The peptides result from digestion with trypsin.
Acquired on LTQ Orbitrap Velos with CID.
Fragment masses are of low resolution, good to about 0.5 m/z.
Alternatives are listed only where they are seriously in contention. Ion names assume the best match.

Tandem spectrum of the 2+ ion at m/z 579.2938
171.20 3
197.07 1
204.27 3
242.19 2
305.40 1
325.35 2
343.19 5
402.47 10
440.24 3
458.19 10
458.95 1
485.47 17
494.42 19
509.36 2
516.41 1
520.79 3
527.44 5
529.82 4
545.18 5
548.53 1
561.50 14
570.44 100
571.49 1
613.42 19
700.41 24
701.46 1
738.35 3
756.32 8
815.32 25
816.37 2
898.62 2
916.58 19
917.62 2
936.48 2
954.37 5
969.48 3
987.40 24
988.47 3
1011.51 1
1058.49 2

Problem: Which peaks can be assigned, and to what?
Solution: 570.44 precursor-H2O++, 815.32 y8, 987.40 y10, 700.41 y7, 916.58 y9, 494.42 y10++, 613.42 y6, 485.47 y10-H2O++, 402.47 y4, 458.19 b5, 756.32 b8, 343.19 b4, 954.37 b10, 545.18 b6, 529.82 y11++, 171.20 b2, 520.79 y11-H2O++, 204.27 y2, 969.48 y10-H2O, 738.35 b8-H2O, 988.47 y10 isotope, 440.24 b5-H2O, 816.37 y8 isotope, 242.19 b3, 936.48 b10-H2O, 917.62 y9 isotope, 1011.51 b11, 701.46 y7 isotope

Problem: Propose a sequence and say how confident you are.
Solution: VAATDSPNPTGK
Certainty: 0.99

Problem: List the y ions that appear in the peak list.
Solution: y2, y4, y6, y7, y8, y9, y10 and y11.